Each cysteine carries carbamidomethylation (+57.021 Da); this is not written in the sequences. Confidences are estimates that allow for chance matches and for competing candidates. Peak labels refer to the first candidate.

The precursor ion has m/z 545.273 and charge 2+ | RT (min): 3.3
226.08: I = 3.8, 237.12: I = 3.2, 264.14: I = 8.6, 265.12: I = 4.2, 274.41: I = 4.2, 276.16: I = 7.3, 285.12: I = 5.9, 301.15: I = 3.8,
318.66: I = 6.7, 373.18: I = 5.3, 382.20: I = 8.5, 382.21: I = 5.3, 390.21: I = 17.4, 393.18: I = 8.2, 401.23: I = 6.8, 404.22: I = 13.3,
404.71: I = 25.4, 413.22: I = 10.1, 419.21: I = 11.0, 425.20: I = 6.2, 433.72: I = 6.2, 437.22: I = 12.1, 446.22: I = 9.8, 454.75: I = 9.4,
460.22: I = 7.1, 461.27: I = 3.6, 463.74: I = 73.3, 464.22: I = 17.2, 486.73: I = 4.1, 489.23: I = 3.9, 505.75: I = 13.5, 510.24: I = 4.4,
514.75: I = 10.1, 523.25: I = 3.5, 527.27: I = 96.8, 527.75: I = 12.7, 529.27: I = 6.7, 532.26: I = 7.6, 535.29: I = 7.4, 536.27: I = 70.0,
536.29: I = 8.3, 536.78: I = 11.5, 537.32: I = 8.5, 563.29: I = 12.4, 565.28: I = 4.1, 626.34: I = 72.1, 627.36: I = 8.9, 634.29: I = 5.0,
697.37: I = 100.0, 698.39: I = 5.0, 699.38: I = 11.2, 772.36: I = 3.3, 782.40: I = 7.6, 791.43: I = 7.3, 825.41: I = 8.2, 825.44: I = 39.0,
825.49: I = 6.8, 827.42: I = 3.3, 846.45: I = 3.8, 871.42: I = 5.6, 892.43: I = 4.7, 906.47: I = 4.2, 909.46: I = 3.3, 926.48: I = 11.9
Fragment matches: y2 +TR = 276.16, y3 +N = 390.21, y4 +H = 527.27, y4++ = 264.14, y5 +V = 626.34, y6 +A = 697.37, y7 +Q = 825.44, y7++ = 413.22, y8 +T = 926.48, y8++ = 463.74, b2 +YT = 265.12, b3 +Q = 393.18, b4 +A = 464.22, b5 +V = 563.29, y3-NH3 = 373.18, y4-NH3 = 510.24, y7-H2O++ = 404.22, y7-NH3++ = 404.71, y8-NH3 = 909.46, a2 = 237.12, a5 = 535.29, p-H2O++ = 536.27, internal-TQA = 301.15
Best candidate: YTQAVHNTR
P(correct): 99%
Modifications: none
Chemical formula: C46H72N16O15
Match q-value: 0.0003
Protein's organism: Bos taurus
Precursor neutral mass: 1088.531 Da
Order not fixed by the main ion series: T8-R9

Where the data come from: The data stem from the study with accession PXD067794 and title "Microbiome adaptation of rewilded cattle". Species: Bos taurus. Sample details: material: feces; setting: rewilded free-ranging herd, forest and coastal foraging; extract: microbial cell protein, in-gel tryptic digest. The digestion used trypsin. The measurements were made on timsTOF Pro.